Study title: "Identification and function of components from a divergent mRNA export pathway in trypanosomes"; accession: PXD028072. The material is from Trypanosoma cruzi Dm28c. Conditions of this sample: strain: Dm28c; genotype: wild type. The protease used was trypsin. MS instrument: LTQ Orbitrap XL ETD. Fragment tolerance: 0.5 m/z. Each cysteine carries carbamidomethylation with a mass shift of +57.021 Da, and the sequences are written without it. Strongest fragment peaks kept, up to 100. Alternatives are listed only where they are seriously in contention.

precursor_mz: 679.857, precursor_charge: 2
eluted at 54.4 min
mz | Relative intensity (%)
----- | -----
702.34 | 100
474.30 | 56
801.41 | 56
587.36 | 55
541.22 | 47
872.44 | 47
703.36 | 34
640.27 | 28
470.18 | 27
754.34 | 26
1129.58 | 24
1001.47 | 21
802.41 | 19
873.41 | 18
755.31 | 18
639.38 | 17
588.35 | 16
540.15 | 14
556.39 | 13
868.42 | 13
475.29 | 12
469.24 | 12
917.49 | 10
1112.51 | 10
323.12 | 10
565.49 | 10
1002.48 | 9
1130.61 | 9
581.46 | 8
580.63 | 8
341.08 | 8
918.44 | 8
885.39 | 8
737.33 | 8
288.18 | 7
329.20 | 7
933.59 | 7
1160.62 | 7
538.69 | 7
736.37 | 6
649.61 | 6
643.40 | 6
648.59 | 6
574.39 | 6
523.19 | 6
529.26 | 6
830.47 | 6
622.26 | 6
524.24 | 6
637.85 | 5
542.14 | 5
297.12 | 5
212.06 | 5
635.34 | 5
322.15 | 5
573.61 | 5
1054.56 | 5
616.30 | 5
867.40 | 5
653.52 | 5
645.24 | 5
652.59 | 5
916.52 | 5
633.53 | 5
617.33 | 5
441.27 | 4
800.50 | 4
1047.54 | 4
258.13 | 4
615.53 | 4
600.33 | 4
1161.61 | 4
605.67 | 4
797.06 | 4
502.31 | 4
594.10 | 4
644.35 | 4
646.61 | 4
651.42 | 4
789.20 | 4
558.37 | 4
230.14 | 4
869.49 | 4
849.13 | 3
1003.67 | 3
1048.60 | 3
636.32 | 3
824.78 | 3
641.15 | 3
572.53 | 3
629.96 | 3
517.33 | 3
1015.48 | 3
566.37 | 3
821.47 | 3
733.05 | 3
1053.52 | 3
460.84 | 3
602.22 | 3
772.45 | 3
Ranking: {"QTQEAVDIWLR": 0.99}
Modified residues: none; Molecular formula: C60H95N17O19; Calculated monoisotopic mass: 1357.6990 Da; Intensity explained: 68%; Bonds covered: 8 of 10; Protein: Letm1 RBD domain-containing protein (TCDM_04206, V5DIA8); Protein positions: 25-35; Protein's organism: Trypanosoma cruzi; Measured neutral mass: 1357.699 Da
Fragment ions: y5 at 702.34 | y3 at 474.30 | y6 at 801.41 | y4 at 587.36 | b5-NH3 at 541.22 | y7 at 872.44 | y5 isotope at 703.36 | b6-NH3 at 640.27 | b4-NH3 at 470.18 | b7-H2O at 754.34 | y9 at 1129.58 | y8 at 1001.47 | y6 isotope at 802.41 | y7 isotope at 873.41 | y4 isotope at 588.35 | b5-H2O at 540.15 | y9-H2O++ at 556.39 | b8-NH3 at 868.42 | y3 isotope at 475.29 | b4-H2O at 469.24 | y9-NH3 at 1112.51 | y9++ at 565.49 | y8 isotope at 1002.48 | y9 isotope at 1130.61 | b3-NH3 at 341.08 | b8 at 885.39 | y2 at 288.18 | b5-NH3 isotope at 542.14 | b2-H2O at 212.06 | b8-H2O at 867.40 | b2 at 230.14 | b8-NH3 isotope at 869.49 | b6-NH3 isotope at 641.15 | b9-H2O at 1053.52 | b7 at 772.45